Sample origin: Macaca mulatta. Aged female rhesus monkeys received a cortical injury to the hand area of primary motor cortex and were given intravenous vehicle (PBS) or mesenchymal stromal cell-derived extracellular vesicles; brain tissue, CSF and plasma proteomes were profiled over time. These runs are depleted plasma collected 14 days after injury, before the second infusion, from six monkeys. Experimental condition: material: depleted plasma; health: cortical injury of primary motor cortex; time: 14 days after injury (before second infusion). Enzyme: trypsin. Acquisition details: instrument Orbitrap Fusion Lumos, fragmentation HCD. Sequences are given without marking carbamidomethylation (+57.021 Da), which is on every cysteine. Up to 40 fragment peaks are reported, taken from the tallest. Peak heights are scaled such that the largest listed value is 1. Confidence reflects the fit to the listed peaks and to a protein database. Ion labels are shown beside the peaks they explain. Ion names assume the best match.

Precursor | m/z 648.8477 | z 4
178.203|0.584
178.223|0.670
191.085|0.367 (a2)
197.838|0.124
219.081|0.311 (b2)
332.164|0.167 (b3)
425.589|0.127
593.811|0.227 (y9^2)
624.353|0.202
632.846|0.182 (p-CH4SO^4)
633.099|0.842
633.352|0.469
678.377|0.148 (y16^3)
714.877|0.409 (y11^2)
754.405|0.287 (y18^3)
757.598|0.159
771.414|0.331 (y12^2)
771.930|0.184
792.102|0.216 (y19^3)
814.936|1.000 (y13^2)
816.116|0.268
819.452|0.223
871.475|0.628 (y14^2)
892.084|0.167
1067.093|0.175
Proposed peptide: M(ox)ALEVYKLSLEIEQLELQRDR
P(correct): 90%
Chemical formula: C113H190N30O37S
Mass error: -0.5 ppm
Cleavages seen: 8 of 20
Measured neutral mass: 2591.362 Da